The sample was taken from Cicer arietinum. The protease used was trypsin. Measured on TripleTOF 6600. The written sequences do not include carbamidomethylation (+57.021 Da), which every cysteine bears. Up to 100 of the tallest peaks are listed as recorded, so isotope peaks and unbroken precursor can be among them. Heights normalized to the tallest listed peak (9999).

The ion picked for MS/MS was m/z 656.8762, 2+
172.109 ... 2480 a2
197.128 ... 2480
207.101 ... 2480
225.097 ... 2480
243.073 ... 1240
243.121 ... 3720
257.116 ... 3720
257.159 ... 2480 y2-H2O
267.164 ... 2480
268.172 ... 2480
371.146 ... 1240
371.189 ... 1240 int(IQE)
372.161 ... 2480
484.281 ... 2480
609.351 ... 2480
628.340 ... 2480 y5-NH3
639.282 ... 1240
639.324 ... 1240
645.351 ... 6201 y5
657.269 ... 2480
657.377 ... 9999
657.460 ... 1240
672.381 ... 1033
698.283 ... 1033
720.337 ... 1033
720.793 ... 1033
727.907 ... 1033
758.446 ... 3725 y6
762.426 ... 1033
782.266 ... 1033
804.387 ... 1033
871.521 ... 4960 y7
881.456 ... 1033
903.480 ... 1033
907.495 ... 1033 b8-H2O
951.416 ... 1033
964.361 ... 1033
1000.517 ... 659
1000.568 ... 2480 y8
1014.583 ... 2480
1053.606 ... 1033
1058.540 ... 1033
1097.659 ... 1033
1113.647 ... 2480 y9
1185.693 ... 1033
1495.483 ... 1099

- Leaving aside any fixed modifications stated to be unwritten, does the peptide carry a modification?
  No modifications to list.

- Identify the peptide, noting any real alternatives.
  QALELIQELQK (98%)